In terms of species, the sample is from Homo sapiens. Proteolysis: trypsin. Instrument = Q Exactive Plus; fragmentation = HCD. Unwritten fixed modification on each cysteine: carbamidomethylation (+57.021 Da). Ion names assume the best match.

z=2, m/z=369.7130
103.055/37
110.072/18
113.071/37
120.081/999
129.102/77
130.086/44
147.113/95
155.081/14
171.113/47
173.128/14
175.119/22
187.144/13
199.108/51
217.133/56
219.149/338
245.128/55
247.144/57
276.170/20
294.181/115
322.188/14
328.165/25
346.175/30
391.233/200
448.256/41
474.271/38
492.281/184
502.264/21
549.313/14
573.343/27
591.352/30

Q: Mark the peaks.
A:
120.081  imm. F
171.113  internal GL
219.149  a2
247.144  b2
276.170  a3
474.271  b5
492.281  y5
573.343  b6
591.352  y6

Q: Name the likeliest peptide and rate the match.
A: FVGLGVF (fairly confident)

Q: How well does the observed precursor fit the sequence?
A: The theoretical m/z is 369.7129, which gives an error of +0.3 ppm.

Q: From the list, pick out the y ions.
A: y5 and y6.

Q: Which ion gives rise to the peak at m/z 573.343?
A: m/z 573.343 is labelled b6, which refers to the first 6 residues (FVGLGV), charge 1+.